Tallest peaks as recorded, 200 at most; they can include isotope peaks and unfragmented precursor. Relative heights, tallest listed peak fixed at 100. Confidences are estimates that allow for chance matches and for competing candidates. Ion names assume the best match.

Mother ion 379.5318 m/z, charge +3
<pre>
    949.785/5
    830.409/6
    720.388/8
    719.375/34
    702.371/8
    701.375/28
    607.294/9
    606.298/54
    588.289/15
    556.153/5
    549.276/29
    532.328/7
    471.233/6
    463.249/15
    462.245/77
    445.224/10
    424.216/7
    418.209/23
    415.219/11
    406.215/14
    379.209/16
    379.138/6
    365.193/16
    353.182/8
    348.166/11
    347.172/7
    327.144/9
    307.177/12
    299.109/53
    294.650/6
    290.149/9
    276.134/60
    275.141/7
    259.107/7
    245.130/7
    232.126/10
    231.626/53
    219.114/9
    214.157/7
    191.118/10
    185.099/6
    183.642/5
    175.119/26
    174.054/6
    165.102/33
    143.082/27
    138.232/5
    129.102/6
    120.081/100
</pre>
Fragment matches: y1 175.119; y2 365.193; y3 462.245; y3^2 231.626; y4 549.276; y4^2 275.141; y5 606.298; y6 719.375; b2 143.082; b3 290.149; b4 418.209; y2-NH3 348.166; y3-NH3 445.224; y5-H2O 588.289; y5-H2O^2 294.650; y6-H2O 701.375; y7-NH3 830.409; y7-H2O^2 415.219; int AF-CO 191.118; int AF 219.114; int FQ 276.134; int AFQ 347.172; F immonium 120.081; y3^2+i 232.126; y3+i 463.249
First choice: AAFQLGSPW(kyn)R
Confidence: 90%
Runners-up: -
PTMs: oxidation to kynurenine on W9
Calculated monoisotopic mass: 1135.5774 Da
Mass error: -3.4 ppm
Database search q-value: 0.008

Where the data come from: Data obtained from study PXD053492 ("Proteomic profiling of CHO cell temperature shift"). Sample: Cricetulus griseus. Conditions of this sample: strain: CHO-K1 (monoclonal antibody producing); material: cells; medium: SFM-II; treatment: 37 °C (no shift). Proteins were cut into peptides with trypsin. Instrument: Orbitrap Eclipse (fragmentation by HCD).